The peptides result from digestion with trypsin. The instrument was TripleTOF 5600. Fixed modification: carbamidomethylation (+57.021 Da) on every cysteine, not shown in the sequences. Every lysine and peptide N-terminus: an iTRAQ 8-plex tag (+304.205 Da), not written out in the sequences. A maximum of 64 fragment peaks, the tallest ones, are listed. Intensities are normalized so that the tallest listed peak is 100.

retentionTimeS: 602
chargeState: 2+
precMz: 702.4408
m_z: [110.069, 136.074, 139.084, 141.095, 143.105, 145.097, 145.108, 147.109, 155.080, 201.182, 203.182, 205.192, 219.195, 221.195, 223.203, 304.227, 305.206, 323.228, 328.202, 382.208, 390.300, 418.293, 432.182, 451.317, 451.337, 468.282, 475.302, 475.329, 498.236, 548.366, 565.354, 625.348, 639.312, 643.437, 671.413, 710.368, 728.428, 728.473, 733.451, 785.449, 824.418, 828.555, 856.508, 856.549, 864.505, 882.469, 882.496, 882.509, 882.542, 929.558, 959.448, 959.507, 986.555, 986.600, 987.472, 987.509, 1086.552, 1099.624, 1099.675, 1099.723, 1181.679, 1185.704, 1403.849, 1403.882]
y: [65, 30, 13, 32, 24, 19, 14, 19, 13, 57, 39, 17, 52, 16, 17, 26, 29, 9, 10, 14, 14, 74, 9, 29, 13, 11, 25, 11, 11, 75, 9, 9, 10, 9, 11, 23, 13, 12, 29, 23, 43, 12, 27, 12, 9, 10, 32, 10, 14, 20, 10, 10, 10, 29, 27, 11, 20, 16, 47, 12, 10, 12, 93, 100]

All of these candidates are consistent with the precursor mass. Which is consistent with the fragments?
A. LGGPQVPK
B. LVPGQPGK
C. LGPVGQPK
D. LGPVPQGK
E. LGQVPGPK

Final answer: C, LGPVGQPK. Count the b and y ions that match: 6 for A, 4 for B, 8 for C, 5 for D and 6 for E.

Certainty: near certain
Assigned peaks: y1 (451.317), y2 (548.366), y4 (733.451), y6 (929.558), y7 (986.600), b1 (418.293), b5 (728.473), b6 (856.508), a1 (390.300), parent (1403.882), int. PVGQ (382.208)